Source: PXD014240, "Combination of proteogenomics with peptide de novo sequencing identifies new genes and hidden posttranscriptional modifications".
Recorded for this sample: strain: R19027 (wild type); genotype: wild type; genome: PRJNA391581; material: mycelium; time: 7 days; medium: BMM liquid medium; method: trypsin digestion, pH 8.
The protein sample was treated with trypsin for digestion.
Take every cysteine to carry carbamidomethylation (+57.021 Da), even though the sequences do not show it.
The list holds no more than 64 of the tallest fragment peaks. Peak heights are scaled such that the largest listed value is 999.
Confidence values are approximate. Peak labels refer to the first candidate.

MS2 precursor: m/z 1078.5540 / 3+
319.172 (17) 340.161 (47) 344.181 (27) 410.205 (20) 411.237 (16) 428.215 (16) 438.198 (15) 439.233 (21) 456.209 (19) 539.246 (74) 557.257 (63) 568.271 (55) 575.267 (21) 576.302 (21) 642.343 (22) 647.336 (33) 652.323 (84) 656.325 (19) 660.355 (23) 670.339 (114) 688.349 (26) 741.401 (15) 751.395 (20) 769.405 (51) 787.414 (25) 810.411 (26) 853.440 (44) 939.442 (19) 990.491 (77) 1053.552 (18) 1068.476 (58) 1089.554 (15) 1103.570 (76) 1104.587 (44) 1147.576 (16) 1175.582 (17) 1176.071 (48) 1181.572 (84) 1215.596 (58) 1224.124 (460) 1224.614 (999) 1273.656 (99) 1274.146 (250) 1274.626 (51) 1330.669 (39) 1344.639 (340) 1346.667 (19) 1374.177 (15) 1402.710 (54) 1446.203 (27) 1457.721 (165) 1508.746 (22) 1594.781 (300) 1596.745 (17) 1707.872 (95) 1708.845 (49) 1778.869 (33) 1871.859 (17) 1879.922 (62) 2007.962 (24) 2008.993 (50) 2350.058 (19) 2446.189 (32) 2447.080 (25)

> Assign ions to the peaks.
319.172,y_3
576.302,y_6
647.336,y_7
810.411,y_8
939.442,y_9
1068.476,y_10
1181.572,y_11
1344.639,y_12
1457.721,y_13
1594.781,y_14
1707.872,y_15
1879.922,y_17
2008.993,y_18
1175.582,y_23 2+
1224.124,y_24 2+
1273.656,y_25 2+
344.181,b_3
575.267,b_6
688.349,b_7
787.414,b_8
1215.596,y_24-NH3 2+
557.257,b_6-H2O
670.339,b_7-H2O
769.405,b_8-H2O
1508.746,b_17-H2O
660.355,a_7
340.161,int PGGGA

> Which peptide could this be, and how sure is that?
TLESGSIVPGGGAVETALHIYLEEYAGTVGSR
Estimated confidence: 99%